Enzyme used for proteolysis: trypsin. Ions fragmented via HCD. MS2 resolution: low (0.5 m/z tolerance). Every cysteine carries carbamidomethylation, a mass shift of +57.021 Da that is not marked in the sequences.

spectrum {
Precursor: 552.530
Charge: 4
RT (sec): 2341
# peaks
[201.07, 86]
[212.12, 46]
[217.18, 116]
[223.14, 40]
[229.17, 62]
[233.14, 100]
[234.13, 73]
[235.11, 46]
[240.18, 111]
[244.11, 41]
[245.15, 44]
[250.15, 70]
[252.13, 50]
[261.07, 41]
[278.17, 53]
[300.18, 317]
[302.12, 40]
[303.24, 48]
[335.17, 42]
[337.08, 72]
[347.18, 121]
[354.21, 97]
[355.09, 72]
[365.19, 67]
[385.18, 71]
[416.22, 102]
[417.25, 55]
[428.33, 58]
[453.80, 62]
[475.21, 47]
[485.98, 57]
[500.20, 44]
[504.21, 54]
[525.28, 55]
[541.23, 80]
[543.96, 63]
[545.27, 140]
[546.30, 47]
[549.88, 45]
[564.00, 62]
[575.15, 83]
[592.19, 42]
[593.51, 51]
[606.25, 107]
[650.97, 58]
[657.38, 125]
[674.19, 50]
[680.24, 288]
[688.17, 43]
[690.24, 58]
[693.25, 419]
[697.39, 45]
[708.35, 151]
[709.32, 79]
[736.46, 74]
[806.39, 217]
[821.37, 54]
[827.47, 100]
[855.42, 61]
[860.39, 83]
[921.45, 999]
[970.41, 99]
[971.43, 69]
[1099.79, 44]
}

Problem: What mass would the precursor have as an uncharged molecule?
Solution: 2206.091 Da, where the mass equals 4 times (m/z − 1.00728).

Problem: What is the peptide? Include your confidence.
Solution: EQNLNHLPYQDFYEIRK (99%)

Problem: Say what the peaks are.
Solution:
- b5^2+, 300.18
- y2, 303.24
- y3, 416.22
- y4, 545.27
- y8^2+, 549.88
- y13^3+, 575.15
- y10^2+, 680.24
- y16^3+, 693.25
- y5, 708.35
- y5 M+1, 709.32
- a7, 821.37
- y6, 855.42
- y7, 970.41
- y7 M+1, 971.43

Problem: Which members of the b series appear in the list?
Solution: b5.

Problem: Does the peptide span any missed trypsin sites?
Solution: 1, after R16.

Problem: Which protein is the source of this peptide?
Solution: 2-hydroxy-3-keto-5-methylthiopentenyl-1-phosphate phosphatase (mtnX, O31667), residues 196 to 212.